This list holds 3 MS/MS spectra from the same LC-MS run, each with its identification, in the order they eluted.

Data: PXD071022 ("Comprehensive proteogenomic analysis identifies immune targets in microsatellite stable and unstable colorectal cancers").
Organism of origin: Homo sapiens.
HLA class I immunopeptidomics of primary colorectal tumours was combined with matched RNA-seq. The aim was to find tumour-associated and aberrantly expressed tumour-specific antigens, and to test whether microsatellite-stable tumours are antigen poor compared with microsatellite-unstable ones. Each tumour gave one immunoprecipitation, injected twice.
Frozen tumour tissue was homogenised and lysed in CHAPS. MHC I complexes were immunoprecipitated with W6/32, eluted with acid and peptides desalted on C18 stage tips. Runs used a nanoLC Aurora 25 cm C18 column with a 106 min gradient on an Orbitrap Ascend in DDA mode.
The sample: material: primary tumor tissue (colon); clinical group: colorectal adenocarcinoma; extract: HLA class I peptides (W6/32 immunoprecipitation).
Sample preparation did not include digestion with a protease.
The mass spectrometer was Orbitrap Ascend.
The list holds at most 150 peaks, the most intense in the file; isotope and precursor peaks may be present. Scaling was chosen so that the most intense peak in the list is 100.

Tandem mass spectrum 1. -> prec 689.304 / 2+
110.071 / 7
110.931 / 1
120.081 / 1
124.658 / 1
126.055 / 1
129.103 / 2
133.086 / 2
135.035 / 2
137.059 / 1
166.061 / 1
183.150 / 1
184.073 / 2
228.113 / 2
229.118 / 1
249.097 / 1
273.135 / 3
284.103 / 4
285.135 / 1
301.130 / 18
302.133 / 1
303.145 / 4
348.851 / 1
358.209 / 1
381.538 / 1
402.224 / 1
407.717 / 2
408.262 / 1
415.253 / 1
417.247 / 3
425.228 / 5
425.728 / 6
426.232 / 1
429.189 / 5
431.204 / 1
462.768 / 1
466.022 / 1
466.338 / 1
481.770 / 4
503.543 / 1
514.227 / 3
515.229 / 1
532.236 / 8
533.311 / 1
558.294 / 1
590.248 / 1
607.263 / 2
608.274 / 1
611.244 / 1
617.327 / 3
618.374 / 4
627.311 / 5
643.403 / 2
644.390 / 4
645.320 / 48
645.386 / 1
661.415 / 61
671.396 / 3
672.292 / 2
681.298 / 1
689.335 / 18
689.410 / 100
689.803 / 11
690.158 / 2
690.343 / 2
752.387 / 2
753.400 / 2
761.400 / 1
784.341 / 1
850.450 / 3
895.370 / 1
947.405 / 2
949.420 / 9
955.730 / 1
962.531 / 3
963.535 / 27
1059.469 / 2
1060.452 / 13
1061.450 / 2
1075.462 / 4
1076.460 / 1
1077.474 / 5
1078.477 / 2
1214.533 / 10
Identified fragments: y2 +HF = 303.145, y3 +Q = 431.204, y8 = 949.420, y9 +Q = 1077.474, y10 +H = 1214.533, b2 +YH = 301.130, b3 +Q = 429.189, b8 = 947.405, b9 +Q = 1075.462, y2-H2O = 285.135, y9-H2O = 1059.469, y9-NH3 = 1060.452, a2 = 273.135, imm H = 110.071, imm F = 120.081, b2 isotope = 302.133, y9-NH3 isotope = 1061.450, b9 isotope = 1076.460, y9 isotope = 1078.477
Likeliest peptide: YHQGGQFEQHF [99%]
Monoisotopic mass: 1376.5898 Da
Share of listed intensity explained: 20%
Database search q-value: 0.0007
Species: Homo sapiens
Order taken from the database: G4-E8, H10-F11

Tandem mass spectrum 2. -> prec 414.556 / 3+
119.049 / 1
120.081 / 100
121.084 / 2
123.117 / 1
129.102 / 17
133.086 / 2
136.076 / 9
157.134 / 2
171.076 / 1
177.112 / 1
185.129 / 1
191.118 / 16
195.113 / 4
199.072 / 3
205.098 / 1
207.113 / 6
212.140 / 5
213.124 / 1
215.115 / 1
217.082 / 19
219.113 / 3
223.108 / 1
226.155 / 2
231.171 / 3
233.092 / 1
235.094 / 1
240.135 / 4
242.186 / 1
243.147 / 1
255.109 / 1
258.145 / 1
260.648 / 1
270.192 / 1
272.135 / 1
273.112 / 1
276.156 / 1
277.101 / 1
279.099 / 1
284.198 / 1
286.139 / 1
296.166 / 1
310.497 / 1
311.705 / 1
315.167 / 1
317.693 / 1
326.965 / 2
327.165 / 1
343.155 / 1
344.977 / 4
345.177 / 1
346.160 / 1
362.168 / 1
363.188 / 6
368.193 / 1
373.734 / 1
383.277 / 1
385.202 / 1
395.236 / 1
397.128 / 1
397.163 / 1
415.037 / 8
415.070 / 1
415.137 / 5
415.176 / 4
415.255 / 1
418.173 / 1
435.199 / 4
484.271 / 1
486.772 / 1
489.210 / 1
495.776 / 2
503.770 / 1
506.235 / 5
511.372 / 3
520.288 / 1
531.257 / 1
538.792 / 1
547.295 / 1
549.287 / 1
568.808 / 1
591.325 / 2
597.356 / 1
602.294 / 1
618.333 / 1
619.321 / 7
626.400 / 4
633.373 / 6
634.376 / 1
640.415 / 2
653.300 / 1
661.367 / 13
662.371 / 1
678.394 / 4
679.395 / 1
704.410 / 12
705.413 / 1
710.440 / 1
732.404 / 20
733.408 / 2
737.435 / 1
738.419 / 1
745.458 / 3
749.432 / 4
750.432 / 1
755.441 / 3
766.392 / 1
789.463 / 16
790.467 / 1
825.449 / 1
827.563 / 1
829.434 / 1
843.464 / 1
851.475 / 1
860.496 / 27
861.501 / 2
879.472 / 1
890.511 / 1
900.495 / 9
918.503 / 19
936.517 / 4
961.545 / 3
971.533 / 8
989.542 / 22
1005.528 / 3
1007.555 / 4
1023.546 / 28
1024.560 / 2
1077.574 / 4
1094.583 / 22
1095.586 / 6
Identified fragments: y2 +ES = 235.094, y3 +K = 363.188, y6 +RLI = 745.458, y7 +D = 860.496, y8 +Y = 1023.546, y9 +A = 1094.583, b2 +FA = 219.113, b5 +YDR = 653.300, b6 +L = 766.392, b7 +I = 879.472, b8 +K = 1007.555, b9(2+) +E = 568.808, y2-H2O = 217.082, y3-H2O = 345.177, y3-NH3 = 346.160, y7-NH3 = 843.464, y8-H2O = 1005.528, y8-NH3(2+) = 503.770, y9-NH3 = 1077.574, y9-H2O(2+) = 538.792, b8-H2O = 989.542, b8-NH3(2+) = 495.776, a2 = 191.118, a7 = 851.475, internal KE-H2O = 240.135, internal IK = 242.186, internal KE = 258.145, internal RL = 270.192, internal DR = 272.135, internal YD = 279.099, internal RLI = 383.277, internal YDR = 435.199, internal AYDR = 506.235, internal RLIK = 511.372, imm F = 120.081, imm Y = 136.076, imm F isotope = 121.084, y7 isotope = 861.501, y9 isotope = 1095.586
Likeliest peptide: FAYDRLIKES [99%]
Monoisotopic mass: 1240.6452 Da
Share of listed intensity explained: 55%
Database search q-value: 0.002
Species: Homo sapiens
Order taken from the database: none

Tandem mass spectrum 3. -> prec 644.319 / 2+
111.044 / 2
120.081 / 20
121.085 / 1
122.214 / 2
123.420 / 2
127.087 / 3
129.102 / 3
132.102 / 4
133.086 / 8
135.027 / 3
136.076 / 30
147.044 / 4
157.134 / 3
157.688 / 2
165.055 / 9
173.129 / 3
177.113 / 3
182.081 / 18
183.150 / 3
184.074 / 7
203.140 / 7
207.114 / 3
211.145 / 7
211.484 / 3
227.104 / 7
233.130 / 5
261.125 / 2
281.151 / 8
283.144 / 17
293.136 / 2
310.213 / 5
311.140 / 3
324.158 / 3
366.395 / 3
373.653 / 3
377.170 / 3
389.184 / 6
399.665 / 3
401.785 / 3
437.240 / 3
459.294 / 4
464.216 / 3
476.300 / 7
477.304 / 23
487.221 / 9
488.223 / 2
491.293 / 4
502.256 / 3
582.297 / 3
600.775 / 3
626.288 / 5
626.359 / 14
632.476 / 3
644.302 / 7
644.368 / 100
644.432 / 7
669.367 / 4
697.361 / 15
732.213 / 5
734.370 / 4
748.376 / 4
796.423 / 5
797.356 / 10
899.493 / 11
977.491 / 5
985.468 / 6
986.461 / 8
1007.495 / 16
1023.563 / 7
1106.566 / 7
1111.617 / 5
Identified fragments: y1 +Y = 182.081, y2 +V = 281.151, y4 +PL = 491.293, y8 = 977.491, b2 +FY = 311.140, b6 = 797.356, b8 +PL = 1007.495, b9 +V = 1106.566, a2 = 283.144, internal PLV = 310.213, internal PEP = 324.158, internal YPEP = 487.221, internal PEPYPL = 697.361, imm F = 120.081, imm Y = 136.076, imm F isotope = 121.085, internal YPEP isotope = 488.223
Likeliest peptide: FYPEPYPLVY [90%]
Monoisotopic mass: 1286.6223 Da
Share of listed intensity explained: 32%
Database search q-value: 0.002
Species: Homo sapiens
Order taken from the database: F1-Y2, P3-Y6, P7-L8